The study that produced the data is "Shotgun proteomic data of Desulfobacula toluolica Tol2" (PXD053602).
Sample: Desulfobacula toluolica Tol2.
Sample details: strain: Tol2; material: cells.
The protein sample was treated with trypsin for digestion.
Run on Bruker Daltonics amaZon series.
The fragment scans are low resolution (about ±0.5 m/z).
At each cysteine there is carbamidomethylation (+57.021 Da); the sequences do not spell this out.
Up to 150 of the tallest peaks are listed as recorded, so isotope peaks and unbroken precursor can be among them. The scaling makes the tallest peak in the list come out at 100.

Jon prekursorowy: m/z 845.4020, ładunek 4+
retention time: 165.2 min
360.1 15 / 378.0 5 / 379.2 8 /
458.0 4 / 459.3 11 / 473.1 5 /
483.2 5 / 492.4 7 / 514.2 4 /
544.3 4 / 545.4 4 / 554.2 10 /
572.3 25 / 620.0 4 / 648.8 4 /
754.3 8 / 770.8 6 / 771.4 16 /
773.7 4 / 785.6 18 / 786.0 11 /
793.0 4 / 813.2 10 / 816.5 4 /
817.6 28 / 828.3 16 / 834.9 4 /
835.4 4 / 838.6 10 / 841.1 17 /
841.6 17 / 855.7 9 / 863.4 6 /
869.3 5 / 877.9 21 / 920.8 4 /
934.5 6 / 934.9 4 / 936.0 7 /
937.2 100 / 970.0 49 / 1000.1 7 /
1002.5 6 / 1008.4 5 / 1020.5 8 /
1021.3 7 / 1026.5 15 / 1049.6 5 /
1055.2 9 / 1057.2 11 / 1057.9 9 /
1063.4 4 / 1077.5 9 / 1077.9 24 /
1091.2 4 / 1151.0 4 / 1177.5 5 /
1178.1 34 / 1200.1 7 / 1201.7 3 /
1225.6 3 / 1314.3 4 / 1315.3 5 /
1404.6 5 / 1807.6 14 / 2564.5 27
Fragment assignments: y7(2+) at 378.0, b4 at 473.1, y4 at 483.2, a5 at 544.3, y5 at 554.2, b5 at 572.3, y12(2+) at 648.8, y7 at 754.3, b7 at 816.5, y15(2+) at 828.3, precursor-H2O(4+) at 841.1, y8 at 869.3, b9-H2O at 1008.4, b9 at 1026.5, y19-H2O(2+) at 1055.2, y28(3+) at 1057.2, y21(2+) at 1177.5
Proposed peptide: IPFDVPFPLPEEMLVDENGKELDAEAQHAK (prob. 90%)
PTMs: none | Molecular formula: C152H232N36O49S | Mass error: -20.7 ppm | Explained intensity: 21% | Cleavages seen: 11 of 29 | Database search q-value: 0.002 | From protein: QmoB: predicted quinone interacting membrane bound oxidoreductase, subunit B (qmoB, K0NFV0) | Position in protein: 250-279